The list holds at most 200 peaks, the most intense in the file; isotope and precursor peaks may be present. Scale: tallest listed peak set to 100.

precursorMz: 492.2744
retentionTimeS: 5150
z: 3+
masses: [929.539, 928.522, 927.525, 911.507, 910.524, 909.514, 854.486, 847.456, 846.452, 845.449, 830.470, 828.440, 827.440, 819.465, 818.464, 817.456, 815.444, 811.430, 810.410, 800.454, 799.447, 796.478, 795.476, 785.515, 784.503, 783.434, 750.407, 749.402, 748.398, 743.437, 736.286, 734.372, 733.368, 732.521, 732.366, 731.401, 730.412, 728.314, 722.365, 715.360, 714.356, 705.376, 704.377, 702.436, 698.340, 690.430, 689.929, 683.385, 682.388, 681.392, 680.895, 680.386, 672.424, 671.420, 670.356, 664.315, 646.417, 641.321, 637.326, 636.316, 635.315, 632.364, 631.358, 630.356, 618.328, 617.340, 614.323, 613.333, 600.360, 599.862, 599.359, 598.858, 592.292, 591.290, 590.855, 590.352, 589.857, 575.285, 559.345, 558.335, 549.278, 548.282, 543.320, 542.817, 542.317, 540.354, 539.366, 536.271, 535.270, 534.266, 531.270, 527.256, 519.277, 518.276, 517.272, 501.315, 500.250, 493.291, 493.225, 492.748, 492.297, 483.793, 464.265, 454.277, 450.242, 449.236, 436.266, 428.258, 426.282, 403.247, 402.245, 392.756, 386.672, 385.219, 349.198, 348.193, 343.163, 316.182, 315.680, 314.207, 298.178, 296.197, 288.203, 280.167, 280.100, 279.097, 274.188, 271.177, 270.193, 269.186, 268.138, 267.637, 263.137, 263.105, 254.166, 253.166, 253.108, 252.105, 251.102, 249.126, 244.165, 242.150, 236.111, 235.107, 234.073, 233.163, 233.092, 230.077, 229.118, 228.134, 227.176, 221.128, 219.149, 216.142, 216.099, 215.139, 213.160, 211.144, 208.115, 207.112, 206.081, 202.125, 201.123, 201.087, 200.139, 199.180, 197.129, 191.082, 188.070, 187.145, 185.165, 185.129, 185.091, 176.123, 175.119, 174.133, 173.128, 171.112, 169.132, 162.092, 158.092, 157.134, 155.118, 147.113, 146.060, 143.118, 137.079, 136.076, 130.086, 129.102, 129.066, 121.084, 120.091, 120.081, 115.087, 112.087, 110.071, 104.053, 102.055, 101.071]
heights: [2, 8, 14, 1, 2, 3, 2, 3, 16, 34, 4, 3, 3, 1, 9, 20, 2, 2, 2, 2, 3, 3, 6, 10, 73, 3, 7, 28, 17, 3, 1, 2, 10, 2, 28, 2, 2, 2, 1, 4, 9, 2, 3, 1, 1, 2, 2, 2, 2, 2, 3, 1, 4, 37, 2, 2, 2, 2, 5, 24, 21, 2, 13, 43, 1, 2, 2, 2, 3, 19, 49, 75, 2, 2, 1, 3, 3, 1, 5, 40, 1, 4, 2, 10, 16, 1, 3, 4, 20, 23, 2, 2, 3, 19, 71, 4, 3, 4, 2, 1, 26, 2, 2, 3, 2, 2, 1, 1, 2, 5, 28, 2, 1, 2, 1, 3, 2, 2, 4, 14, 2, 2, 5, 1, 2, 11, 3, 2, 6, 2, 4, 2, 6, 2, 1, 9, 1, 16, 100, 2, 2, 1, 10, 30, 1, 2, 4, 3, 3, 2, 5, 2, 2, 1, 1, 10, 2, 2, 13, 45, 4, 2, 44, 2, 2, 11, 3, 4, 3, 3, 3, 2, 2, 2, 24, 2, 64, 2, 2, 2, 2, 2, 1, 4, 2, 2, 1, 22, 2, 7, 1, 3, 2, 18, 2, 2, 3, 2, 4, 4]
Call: DYIRPSIIDNIR [99%]
Intensity explained: 57%; Bonds covered: 11 of 11; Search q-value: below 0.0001; Precursor neutral mass: 1473.801 Da
Fragment annotation: y1 (175.119); y2 (288.203); y3 (402.245); y4 (517.272); y5 (630.356); y5^2 (315.680); y6 (743.437); y7 (830.470); y8 (927.525); y8^2 (464.265); y9^2 (542.317); y10^2 (598.858); y11^2 (680.386); b2 (279.097); b4 (548.282); b6 (732.366); b7 (845.449); y1-NH3 (158.092); y2-H2O (270.193); y2-NH3 (271.177); y3-NH3 (385.219); y4-NH3 (500.250); y5-NH3 (613.333); y8-H2O (909.514); y10-H2O^2 (589.857); b6-H2O (714.356); b7-H2O (827.440); a2 (251.102); a6 (704.377); a7 (817.456); SI-CO internal (173.128); PS internal (185.091); II-CO internal (199.180); NI-CO internal (200.139); SI internal (201.123); II internal (227.176); NI internal (228.134); ID internal (229.118); DN internal (230.077); PSI-H2O internal (280.167); SII-H2O internal (296.197); PSI internal (298.178); SII internal (314.207); IDN internal (343.163); IRPS internal (454.277); R-NH3 immonium (112.087); Y immonium (136.076); Y immonium 13C (137.079); SI-CO internal 13C (174.133); y1 13C (176.123); SI internal 13C (202.125); a2 13C (252.105); a2 13C2 (253.108); b2 13C (280.100); y5^2 13C (316.182); y3 13C (403.247); y4 13C (518.276); y4 13C2 (519.277); y9^2 13C (542.817); y9^2 13C2 (543.320); y10^2 13C (599.359); y10^2 13C2 (599.862); y10^2 13C3 (600.360); y5 13C (631.358); y5 13C2 (632.364); a6 13C (705.376); b6-H2O 13C (715.360); b6 13C (733.368); b6 13C2 (734.372); a7 13C (818.464); a7 13C2 (819.465); b7-H2O 13C (828.440); b7 13C (846.452); b7 13C2 (847.456); y8-H2O 13C (910.524); y8 13C (928.522)
Likely co-fragmented peptide: SFITPFDR/2 at m/z 491.75, with b2 (235.107); b3 (348.193); b4 (449.236); y4 (534.266); y5 (635.315); y6 (748.398)

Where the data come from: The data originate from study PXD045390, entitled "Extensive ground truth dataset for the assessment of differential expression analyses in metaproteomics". The digestion used trypsin. Instrument = Orbitrap Exploris 480; fragmentation = HCD.